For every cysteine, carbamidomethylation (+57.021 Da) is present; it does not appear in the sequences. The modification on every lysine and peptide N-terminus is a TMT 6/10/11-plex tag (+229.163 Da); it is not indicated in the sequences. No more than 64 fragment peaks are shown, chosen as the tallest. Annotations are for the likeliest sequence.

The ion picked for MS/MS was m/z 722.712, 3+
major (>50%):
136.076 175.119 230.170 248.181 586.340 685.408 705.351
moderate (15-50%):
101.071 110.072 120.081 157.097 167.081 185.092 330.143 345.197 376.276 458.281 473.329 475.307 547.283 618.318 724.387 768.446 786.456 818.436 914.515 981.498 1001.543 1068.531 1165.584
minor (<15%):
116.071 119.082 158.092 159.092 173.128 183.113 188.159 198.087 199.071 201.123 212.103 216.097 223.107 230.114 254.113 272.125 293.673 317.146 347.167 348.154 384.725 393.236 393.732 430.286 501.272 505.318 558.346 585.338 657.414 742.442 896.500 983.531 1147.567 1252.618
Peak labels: 101.071 -> immonium Q, 158.092 -> y(1)-NH3, 175.119 -> y(1), 230.170 -> tag ion, 330.143 -> y(3)-NH3, 345.197 -> b(1), 347.167 -> y(3), 430.286 -> a(2), 458.281 -> b(2), 547.283 -> y(5), 558.346 -> a(3), 586.340 -> b(3), 618.318 -> y(6), 705.351 -> y(7), 818.436 -> y(8)
Suggested sequence: DLQM(+15.99)IQSLSSLSASLGDR
Confidence: 0.99
Modified residues: oxidation on M4; Molecular formula: C87[13C]4H157N24[15N]O33S; Calculated mass: 2165.1201 Da; Intensity explained: 38%; Bonds covered: 9 of 17; Protein match: Immunoglobulin V-set domain-containing protein (A0A3Q1MHM9); Position in protein: 1-18; Neutral mass: 2165.114 Da

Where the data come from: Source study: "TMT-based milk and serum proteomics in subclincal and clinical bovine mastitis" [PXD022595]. The sample originates from Bos taurus. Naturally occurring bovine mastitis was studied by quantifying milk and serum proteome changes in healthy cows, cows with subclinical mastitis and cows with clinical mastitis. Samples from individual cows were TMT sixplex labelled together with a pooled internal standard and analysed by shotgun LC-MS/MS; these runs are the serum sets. Sample conditions: material: serum. Protein cleavage by trypsin. Acquisition instrument: Q Exactive.